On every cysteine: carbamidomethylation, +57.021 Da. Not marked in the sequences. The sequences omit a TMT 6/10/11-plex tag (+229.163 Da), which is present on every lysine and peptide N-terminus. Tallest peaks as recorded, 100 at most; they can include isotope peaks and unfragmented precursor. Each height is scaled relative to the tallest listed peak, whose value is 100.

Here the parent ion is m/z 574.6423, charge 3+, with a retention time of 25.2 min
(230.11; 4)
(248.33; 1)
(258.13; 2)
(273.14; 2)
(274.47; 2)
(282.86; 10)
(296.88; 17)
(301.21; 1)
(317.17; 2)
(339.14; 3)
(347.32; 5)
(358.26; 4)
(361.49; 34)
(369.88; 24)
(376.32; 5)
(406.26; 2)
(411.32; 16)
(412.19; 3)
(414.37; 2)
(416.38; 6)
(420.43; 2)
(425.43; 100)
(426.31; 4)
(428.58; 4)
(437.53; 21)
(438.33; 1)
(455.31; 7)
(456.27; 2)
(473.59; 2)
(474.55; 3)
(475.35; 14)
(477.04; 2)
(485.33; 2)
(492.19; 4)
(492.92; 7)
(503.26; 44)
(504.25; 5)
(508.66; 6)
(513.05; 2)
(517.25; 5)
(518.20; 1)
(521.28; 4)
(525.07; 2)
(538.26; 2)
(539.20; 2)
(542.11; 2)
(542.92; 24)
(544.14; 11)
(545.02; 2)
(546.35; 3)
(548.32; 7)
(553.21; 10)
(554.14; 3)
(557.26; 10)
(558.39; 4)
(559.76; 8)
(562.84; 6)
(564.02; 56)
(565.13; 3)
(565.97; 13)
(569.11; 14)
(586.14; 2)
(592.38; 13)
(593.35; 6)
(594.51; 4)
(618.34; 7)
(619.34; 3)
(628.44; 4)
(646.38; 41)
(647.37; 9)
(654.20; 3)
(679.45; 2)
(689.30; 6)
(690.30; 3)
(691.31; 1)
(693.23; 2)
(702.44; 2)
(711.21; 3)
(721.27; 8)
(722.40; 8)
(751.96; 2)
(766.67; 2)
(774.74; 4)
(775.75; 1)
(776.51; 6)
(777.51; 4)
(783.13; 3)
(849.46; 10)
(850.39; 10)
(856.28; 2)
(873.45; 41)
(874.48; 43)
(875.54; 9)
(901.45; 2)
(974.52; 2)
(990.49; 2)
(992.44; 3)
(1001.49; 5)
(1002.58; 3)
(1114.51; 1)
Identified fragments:
b4++ 296.88
b2 358.26
b5++ 361.49
y3 416.38
b6++ 425.43
y8++ 437.53
b3 455.31
b3 iso1 456.27
b9++ 553.21
y10-NH3++ or y10-H2O++ 557.26
y10++ 565.97
b4 592.38
b4 iso1 593.35
y5 618.34
y5 iso1 619.34
y6 689.30
y6 iso1 690.30
b5 721.27
y7 776.51
b6 849.46
y8 873.45
y9 1001.49
y9 iso1 1002.58
Top hit: AGPHEQPSATTLQR (very high)
PTMs: only the fixed ones | Formula: C70[13C]4H121N22[15N]O24 | Calculated monoisotopic mass: 1720.9059 Da | Precursor error: -0.5 ppm | Matched intensity: 40% | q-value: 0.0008 | Protein's organism: Mus musculus | Precursor neutral mass: 1720.905 Da

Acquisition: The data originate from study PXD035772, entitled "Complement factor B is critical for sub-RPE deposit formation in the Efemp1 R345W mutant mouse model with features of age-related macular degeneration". The biological material was derived from Mus musculus. The protein sample was treated with trypsin for digestion. Recorded with CID fragmentation (instrument: Orbitrap Fusion Lumos). Fragment tolerance: 0.5 m/z.